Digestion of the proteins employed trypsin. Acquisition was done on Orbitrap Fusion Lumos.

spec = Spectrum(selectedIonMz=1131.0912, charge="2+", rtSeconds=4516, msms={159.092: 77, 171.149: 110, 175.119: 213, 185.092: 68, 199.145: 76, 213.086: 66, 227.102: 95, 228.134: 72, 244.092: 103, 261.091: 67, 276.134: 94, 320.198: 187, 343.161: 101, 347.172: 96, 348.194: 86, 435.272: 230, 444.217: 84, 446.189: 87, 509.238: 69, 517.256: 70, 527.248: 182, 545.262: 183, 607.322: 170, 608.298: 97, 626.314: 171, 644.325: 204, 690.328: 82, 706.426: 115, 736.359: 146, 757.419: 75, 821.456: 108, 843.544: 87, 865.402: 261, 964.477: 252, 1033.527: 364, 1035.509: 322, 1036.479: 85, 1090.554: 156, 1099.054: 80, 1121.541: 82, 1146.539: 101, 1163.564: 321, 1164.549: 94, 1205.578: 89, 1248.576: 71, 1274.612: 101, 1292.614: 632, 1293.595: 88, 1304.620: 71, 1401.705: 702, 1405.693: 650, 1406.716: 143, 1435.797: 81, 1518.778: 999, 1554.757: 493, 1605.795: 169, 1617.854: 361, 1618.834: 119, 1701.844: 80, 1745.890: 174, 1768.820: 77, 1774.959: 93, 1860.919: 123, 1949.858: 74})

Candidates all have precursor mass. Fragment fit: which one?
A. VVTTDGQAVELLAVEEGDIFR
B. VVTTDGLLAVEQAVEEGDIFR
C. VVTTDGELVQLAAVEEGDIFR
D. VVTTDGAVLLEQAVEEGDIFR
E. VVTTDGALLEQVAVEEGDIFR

D, sequence VVTTDGAVLLEQAVEEGDIFR.

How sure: secure, 99%
Fragment ions: y1 175.119, y3 435.272, y5 607.322, y6 736.359, y7 865.402, y8 964.477, y9 1035.509, y10 1163.564, y11 1292.614, y12 1405.693, y13 1518.778, y14 1617.854, y16 1745.890, y17 1860.919, b2 199.145, b7 644.325, y10-17 1146.539, y11-18 1274.612, b7-18 626.314, a2 171.149, internal GAV 228.134, internal DGA 244.092, internal DGAV 343.161